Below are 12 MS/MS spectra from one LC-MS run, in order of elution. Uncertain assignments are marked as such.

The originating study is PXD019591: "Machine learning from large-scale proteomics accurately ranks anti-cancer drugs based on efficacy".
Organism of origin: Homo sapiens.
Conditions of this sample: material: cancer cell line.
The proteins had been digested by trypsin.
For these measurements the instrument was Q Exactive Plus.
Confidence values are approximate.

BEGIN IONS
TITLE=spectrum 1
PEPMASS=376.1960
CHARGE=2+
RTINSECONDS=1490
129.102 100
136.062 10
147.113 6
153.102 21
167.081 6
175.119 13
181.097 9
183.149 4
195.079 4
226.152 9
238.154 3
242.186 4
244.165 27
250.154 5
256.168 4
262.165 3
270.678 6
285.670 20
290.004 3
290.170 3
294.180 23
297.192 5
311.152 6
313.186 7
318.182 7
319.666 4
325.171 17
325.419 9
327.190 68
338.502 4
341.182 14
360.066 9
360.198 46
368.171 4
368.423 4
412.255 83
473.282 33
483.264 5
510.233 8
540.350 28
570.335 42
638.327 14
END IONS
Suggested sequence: unidentified

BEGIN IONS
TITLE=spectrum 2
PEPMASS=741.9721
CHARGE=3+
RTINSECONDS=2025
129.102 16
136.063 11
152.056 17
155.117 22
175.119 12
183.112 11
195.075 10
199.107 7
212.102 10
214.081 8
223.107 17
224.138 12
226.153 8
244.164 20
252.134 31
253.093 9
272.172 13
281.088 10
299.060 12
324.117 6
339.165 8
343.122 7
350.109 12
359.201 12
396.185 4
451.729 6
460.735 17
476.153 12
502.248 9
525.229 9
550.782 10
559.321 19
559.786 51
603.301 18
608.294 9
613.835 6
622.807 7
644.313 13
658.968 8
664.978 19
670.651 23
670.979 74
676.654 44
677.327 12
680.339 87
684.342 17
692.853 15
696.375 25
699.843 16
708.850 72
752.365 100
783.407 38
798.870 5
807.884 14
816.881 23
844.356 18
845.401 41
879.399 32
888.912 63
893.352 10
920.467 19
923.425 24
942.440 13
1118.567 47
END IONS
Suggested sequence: S[Phospho]LS[Phospho]SGESGPGSPTHSHSLSPR
Match probability: 0.98
Molecular formula: C84H136N28O39P2; Calculated mass: 2222.8995 Da; Precursor mass error: -2.2 ppm; Taxon: Homo sapiens
Peak identities:
- 175.12: y1
- 183.11: b2-H3PO4
- 199.11: PT internal
- 212.10: GPG internal
- 253.09: a2
- 272.17: y2
- 281.09: b2
- 339.17: PGSP internal
- 350.11: b3-H3PO4
- 359.20: y3
- 451.73: y8-H2O(2+)
- 460.74: y8(2+)
- 502.25: y9-H2O(2+)
- 550.78: y10-H2O(2+)
- 559.32: y5
- 559.79: y10(2+)
- 603.30: y11(2+)
- 622.81: y12-H2O(2+)
- 680.34: y13(2+)
- 696.38: y6
- 699.84: y14-H2O(2+)
- 708.85: y14(2+)
- 752.37: y15(2+)
- 783.41: y7
- 807.88: y16-H2O(2+)
- 816.88: y16(2+)
- 845.40: y17(2+)
- 888.91: y18(2+)
- 920.47: y8
- 923.43: y19-H3PO4(2+)
- 1118.57: y10

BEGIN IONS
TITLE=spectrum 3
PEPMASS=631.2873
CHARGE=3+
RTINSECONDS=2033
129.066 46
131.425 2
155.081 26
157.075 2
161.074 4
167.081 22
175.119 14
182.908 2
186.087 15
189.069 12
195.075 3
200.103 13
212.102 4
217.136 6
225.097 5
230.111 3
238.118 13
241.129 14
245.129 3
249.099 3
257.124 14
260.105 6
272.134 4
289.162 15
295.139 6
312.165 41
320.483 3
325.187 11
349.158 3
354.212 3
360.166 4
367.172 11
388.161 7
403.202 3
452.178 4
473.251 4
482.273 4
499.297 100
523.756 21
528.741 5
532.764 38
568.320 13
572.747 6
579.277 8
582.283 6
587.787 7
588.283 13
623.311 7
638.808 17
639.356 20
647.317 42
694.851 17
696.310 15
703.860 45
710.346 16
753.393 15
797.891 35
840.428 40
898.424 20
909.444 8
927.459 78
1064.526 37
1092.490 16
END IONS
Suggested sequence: AGAGMITQHSSNAS[Phospho]PINR
Match probability: 0.99
Molecular formula: C73H123N26O29PS; Calculated mass: 1890.8408 Da; Precursor mass error: -0.4 ppm; Taxon: Homo sapiens
Peak identities:
- 129.07: b2
- 161.07: GM-CO internal
- 175.12: y1
- 186.09: NA internal
- 189.07: GM internal
- 200.10: b3
- 212.10: TQ-H2O internal
- 217.14: MI-CO internal
- 225.10: HS internal
- 230.11: TQ internal
- 245.13: MI internal
- 257.12: b4
- 260.11: AGM internal
- 272.13: y2-NH3
- 289.16: y2
- 325.19: PIN internal
- 360.17: y6-H2O(2+)
- 367.17: TQH internal
- 388.16: b5
- 403.20: GMIT internal
- 482.27: y4-NH3
- 499.30: y4
- 532.76: y10-H3PO4(2+)
- 568.32: y5-H3PO4
- 572.75: y10-H2O(2+)
- 639.36: y6-H3PO4
- 647.32: y12-H3PO4(2+)
- 696.31: y12(2+)
- 703.86: y13-H3PO4(2+)
- 753.39: y7-H3PO4
- 797.89: y15-H3PO4(2+)
- 840.43: y8-H3PO4
- 927.46: y9-H3PO4
- 1064.53: y10-H3PO4

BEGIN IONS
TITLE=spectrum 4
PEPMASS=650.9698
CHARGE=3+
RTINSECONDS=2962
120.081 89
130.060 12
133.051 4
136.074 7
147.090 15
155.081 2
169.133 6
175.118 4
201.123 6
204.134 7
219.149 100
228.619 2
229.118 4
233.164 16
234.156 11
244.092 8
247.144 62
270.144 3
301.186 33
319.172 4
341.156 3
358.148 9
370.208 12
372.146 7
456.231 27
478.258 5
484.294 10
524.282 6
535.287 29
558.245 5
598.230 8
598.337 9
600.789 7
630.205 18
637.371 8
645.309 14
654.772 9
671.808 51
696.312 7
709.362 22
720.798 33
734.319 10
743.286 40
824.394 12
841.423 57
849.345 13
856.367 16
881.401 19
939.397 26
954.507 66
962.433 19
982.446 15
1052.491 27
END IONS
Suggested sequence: HGS[Phospho]GPNIILTGDSSPGFSK
Match probability: 0.90
Molecular formula: C81H128N23O31P; Calculated mass: 1949.8884 Da; Precursor mass error: -0.4 ppm; Taxon: Homo sapiens
Peak identities:
- 120.08: imm F
- 372.15: b7(2+)
- 535.29: y5
- 630.21: b6
- 645.31: b7-H3PO4
- 709.36: y7
- 743.29: b7
- 856.37: b8
- 881.40: y9
- 982.45: y10
- 1052.49: b10-H2O

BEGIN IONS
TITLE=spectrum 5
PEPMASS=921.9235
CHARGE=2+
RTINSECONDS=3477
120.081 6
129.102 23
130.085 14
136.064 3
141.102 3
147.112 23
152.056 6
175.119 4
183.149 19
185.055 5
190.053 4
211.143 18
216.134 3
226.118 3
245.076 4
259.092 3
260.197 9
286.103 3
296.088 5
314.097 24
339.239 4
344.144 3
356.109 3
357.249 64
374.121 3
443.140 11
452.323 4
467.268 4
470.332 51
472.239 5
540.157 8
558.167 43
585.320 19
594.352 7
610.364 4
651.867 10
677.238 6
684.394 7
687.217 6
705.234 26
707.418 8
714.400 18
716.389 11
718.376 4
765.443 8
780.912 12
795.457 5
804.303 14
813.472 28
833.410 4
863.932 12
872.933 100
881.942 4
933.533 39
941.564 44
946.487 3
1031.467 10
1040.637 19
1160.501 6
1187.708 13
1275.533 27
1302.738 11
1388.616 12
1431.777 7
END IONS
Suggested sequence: S[Phospho]DEEDFVKVEDLPLK
Match probability: 0.99
Molecular formula: C78H124N17O32P; Calculated mass: 1841.8336 Da; Precursor mass error: -0.6 ppm; Taxon: Homo sapiens
Peak identities:
- 120.08: imm F
- 129.10: y1-H2O
- 130.09: y1-NH3
- 147.11: y1
- 183.15: LP-CO internal
- 185.06: b2-H3PO4
- 211.14: LP internal
- 245.08: DE internal
- 259.09: EE internal
- 260.20: y2
- 314.10: b3-H3PO4
- 339.24: y3-H2O
- 344.14: VED internal
- 356.11: DEE-H2O internal
- 357.25: y3
- 374.12: DEE internal
- 443.14: b4-H3PO4
- 452.32: y4-H2O
- 470.33: y4
- 472.24: KVED internal
- 558.17: b5-H3PO4
- 594.35: y10(2+)
- 651.87: y11(2+)
- 705.23: b6-H3PO4
- 714.40: y6
- 716.39: y12(2+)
- 780.91: y13(2+)
- 795.46: y7-H2O
- 804.30: b7-H3PO4
- 813.47: y7
- 872.93: parent-H3PO4(2+)
- 941.56: y8
- 1031.47: b9-H3PO4
- 1040.64: y9
- 1160.50: b10-H3PO4
- 1187.71: y10
- 1275.53: b11-H3PO4
- 1302.74: y11
- 1388.62: b12-H3PO4
- 1431.78: y12

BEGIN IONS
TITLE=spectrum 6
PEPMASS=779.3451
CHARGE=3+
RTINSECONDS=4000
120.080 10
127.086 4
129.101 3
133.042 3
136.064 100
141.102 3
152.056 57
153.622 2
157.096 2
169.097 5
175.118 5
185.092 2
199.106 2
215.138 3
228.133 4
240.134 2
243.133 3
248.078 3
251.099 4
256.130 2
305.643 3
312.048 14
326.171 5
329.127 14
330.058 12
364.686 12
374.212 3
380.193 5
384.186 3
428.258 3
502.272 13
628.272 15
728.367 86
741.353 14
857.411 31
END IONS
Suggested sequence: SSVQDFIC[Carbamidomethyl]VS[Phospho]YLEPEQQAR
Match probability: 0.35
Competing matches: S[Phospho]SVQDFIC[Carbamidomethyl]VSYLEPEQQAR (prob. 0.20); SSVQDFIC[Carbamidomethyl]VSY[Phospho]LEPEQQAR (prob. 0.15); SS[Phospho]VQDFIC[Carbamidomethyl]VSYLEPEQQAR (prob. 0.15)
Localization is not certain.
Taxon: Homo sapiens
Peak identities, taking the likeliest candidate:
- 120.08: imm F
- 133.04: imm C(cam)
- 175.12: y1
- 256.13: b3-H2O
- 364.69: y6(2+)
- 374.21: y3
- 384.19: b4-H2O
- 502.27: y4
- 728.37: y6
- 857.41: y7

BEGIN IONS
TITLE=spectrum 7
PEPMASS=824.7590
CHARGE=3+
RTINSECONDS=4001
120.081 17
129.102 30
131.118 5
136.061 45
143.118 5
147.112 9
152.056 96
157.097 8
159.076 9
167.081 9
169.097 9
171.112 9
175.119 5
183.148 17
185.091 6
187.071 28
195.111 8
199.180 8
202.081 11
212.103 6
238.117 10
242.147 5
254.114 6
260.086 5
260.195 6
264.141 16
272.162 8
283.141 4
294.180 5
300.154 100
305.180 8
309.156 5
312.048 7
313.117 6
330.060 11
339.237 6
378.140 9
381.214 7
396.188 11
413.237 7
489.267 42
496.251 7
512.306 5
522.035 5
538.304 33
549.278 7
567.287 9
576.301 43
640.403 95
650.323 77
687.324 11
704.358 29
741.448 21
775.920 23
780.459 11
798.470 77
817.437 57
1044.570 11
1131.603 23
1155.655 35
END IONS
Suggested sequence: GELIPIS[Phospho]PSTEVGGSGIGTPPSVLK
Match probability: 0.40
Competing matches: GELIPISPSTEVGGS[Phospho]GIGTPPSVLK (prob. 0.35); GELIPISPS[Phospho]TEVGGSGIGTPPSVLK (prob. 0.10)
Localization is not certain.
Taxon: Homo sapiens
Peak identities, taking the likeliest candidate:
- 129.10: y1-H2O
- 147.11: y1
- 159.08: a2
- 187.07: b2
- 202.08: GGS internal
- 260.20: y2
- 272.16: a3
- 300.15: b3
- 378.14: PIS[Phospho] internal
- 381.21: PPSV internal
- 413.24: b4
- 640.40: y6
- 741.45: y7
- 780.46: y8-H2O
- 798.47: y8

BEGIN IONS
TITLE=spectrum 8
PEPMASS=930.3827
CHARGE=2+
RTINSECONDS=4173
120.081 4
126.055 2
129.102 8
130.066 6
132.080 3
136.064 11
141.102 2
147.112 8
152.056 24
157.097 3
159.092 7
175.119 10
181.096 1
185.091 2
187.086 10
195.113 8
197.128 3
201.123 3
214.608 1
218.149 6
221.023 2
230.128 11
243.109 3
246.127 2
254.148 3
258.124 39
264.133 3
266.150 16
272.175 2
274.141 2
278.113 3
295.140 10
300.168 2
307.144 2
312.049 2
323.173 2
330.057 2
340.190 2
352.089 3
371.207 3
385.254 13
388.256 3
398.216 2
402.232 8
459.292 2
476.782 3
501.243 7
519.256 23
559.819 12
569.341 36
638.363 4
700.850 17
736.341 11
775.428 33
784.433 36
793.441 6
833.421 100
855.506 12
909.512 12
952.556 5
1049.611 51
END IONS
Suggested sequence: AWLDEDS[Phospho]NLS[Phospho]PSPLR
Match probability: 0.90
Molecular formula: C74H116N20O32P2; Calculated mass: 1858.7540 Da; Precursor mass error: -1.7 ppm; Taxon: Homo sapiens
Peak identities:
- 159.09: imm W
- 175.12: y1
- 230.13: a2
- 258.12: b2
- 352.09: S[Phospho]PS internal
- 371.21: b3
- 385.25: y3
- 569.34: y5
- 638.36: y6-H3PO4
- 736.34: y6

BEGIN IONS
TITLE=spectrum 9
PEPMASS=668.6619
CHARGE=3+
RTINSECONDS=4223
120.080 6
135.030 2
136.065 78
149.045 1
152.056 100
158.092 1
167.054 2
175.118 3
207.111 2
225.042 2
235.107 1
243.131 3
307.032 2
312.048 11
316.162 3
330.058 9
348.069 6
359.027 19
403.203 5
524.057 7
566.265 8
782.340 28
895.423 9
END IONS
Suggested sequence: FSVLELQEYLDTYNNR
Match probability: 0.90
Molecular formula: C90H134N22O30; Calculated mass: 2002.9636 Da; Precursor mass error: +0.1 ppm; Taxon: Homo sapiens
Peak identities:
- 120.08: imm F
- 158.09: y1-NH3
- 175.12: y1
- 207.11: a2
- 235.11: b2
- 316.16: b3-H2O
- 403.20: y3
- 566.27: y4
- 782.34: y6
- 895.42: y7

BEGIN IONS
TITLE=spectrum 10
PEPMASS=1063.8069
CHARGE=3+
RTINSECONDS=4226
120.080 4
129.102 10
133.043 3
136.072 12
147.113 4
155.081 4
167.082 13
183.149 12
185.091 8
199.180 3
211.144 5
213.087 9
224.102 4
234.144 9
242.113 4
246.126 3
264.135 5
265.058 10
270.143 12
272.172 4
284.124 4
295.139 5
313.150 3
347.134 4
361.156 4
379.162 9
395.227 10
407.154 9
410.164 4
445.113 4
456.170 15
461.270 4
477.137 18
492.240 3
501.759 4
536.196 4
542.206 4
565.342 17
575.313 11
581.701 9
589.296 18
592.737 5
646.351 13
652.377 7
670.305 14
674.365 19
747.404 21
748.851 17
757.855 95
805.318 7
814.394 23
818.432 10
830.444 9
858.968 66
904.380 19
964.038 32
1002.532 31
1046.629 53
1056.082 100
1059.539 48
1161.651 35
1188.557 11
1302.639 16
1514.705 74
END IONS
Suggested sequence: NYS[Phospho]PTEMVC[Carbamidomethyl]ISSLLPDGGEGPSATANGGLSK
Match probability: 0.95
Molecular formula: C130H210N35O52PS2; Calculated mass: 3188.4043 Da; Precursor mass error: -1.7 ppm; Taxon: Homo sapiens
Peak identities:
- 129.10: y1-H2O
- 133.04: imm C(cam)
- 147.11: y1
- 155.08: GP internal
- 167.08: PS-H2O internal
- 183.15: LP-CO internal
- 185.09: PS internal
- 211.14: LP internal
- 213.09: PD internal
- 224.10: GPS-H2O internal
- 234.14: y2
- 242.11: GPS internal
- 265.06: S[Phospho]P internal
- 284.12: EGP internal
- 313.15: GPSA internal
- 347.13: b3-H3PO4
- 361.16: C[Carbamidomethyl]IS internal
- 445.11: b3
- 456.17: PDGGE internal
- 461.27: y5
- 501.76: y11(2+)
- 575.31: y6
- 646.35: y7
- 747.40: y8
- 748.85: y17-H2O(2+)
- 757.86: y17(2+)
- 805.32: b7-H3PO4
- 814.39: y18(2+)
- 818.43: y9
- 904.38: b8-H3PO4
- 1059.54: y12
- 1302.64: y15
- 1514.71: y17

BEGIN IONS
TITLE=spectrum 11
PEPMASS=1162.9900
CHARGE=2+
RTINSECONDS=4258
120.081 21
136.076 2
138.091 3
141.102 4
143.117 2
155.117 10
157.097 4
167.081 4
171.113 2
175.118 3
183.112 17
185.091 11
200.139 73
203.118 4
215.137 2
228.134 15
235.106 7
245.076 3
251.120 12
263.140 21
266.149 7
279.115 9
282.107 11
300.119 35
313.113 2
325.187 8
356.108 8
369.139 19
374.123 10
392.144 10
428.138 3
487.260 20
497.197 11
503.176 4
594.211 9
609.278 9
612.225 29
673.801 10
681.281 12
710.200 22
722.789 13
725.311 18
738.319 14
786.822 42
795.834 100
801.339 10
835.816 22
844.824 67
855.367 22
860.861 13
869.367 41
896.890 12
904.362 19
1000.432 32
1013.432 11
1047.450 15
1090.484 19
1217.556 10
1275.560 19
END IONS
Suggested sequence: NLPSDS[Phospho]QDLGQHGLEEDFML
Match probability: 0.50
Competing matches: NLPS[Phospho]DSQDLGQHGLEEDFML (prob. 0.40)
Localization is not certain.
Taxon: Homo sapiens
Peak identities, taking the likeliest candidate:
- 120.08: imm F
- 200.14: a2
- 228.13: b2
- 263.14: y2
- 282.11: PSD-H2O internal
- 300.12: PSD internal
- 325.19: b3
- 392.14: EDF internal
- 710.20: PSDS[Phospho]QD internal
- 1000.43: y18-H3PO4(2+)
- 1090.48: y9
- 1275.56: y11

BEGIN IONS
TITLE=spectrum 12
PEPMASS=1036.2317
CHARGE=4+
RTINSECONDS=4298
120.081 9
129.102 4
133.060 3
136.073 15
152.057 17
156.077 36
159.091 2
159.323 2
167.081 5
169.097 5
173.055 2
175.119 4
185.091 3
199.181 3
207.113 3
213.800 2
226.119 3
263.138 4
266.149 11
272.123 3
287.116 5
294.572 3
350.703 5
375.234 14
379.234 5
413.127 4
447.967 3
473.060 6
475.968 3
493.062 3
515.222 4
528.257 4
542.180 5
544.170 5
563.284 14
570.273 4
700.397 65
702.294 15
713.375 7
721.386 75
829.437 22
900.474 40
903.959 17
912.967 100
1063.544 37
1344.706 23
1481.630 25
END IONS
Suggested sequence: ADS[Phospho]HEGEVAEGKLPS[Phospho]PPGPQELLDSPPALYAEPLDSLR
Match probability: 0.40
Competing matches: ADS[Phospho]HEGEVAEGKLPSPPGPQELLDS[Phospho]PPALYAEPLDSLR (prob. 0.15)
Localization is not certain.
Peak identities, taking the likeliest candidate:
- 136.07: imm Y
- 167.08: SP-H2O internal
- 169.10: PA internal
- 175.12: y1
- 185.09: SP internal
- 226.12: PQ internal
- 266.15: PPA internal
- 350.70: y6(2+)
- 375.23: y3
- 379.23: PPAL internal
- 700.40: y6
- 702.29: b13(2+)
- 721.39: y13(2+)
- 829.44: y7
- 900.47: y8
- 1063.54: y9
- 1344.71: y12